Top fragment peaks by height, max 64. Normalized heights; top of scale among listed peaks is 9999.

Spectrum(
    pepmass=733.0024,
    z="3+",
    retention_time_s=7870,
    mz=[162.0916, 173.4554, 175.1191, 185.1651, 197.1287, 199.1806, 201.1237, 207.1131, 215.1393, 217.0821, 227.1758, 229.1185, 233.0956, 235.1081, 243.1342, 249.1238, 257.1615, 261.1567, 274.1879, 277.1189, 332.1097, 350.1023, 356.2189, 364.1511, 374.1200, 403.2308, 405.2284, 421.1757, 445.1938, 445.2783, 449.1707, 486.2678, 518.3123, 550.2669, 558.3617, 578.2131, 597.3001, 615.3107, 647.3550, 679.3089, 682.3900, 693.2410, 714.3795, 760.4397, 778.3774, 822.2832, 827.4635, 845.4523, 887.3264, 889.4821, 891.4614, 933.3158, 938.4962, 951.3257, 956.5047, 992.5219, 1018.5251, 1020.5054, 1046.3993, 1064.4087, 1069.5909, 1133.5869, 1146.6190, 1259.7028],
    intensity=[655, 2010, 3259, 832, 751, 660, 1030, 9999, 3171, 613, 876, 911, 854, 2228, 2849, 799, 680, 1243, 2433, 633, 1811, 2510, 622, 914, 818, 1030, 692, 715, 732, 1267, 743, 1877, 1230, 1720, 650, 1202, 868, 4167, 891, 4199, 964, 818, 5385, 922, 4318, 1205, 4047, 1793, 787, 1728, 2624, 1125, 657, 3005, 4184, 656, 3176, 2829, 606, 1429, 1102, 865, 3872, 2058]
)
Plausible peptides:
  SDM[Oxidation]VEDEELLELVEM[Oxidation]EVR, 99%
Modifications: oxidation on M3 and oxidation on M15 | Mass error: +1.8 ppm | Intensity explained: 52% | Bond coverage: 15 of 17 | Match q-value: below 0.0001 | From protein: Elongation factor Tu (tuf, Q8R603) | Residues: 138-155 | Protein's organism: Fusobacterium nucleatum
Peak annotations: 714.3795 (y(6)-CH4SO+), 778.3774 (y(6)+), 679.3089 (y(5)+), 956.5047 (y(8)-CH4SO+), 615.3107 (y(5)-CH4SO+), 827.4635 (y(7)-CH4SO+), 175.1191 (y(1)+), 951.3257 (b(8)+), 1020.5054 (y(8)+), 891.4614 (y(7)+), 350.1023 (b(3)+), 274.1879 (y(2)+), 486.2678 (y(4)-CH4SO+), 550.2669 (y(4)+), 1064.4087 (b(9)+), 822.2832 (b(7)+), 578.2131 (b(5)+), 933.3158 (b(8)-H2O+), 1069.5909 (y(9)-CH4SO+), 403.2308 (y(3)+), 1133.5869 (y(9)+), 374.1200 (internal EDE), 693.2410 (b(6)+), 887.3264 (b(8)-CH4SO+), 449.1707 (b(4)+), 421.1757 (a(4)+), 257.1615 (y(2)-NH3+), 356.2189 (internal ELL), 1046.3993 (b(9)-H2O+)
Probable second peptide in the scan: SFEMTDDLLKEELEIMVR/3 at m/z 733.36, with 235.1081 (b(2)+), 364.1511 (b(3)+), 405.2284 (y(3)+), 518.3123 (y(4)+), 647.3550 (y(5)+), 760.4397 (y(6)+), 889.4821 (y(7)+), 1018.5251 (y(8)+), 1146.6190 (y(9)+), 1259.7028 (y(10)+)

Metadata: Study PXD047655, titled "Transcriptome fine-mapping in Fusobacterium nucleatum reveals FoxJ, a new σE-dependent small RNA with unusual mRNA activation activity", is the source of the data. Organism(s): Fusobacterium nucleatum subsp. nucleatum ATCC 23726. The proteins underwent trypsin digestion. Tandem mass spectra were obtained on Orbitrap Fusion by means of HCD fragmentation.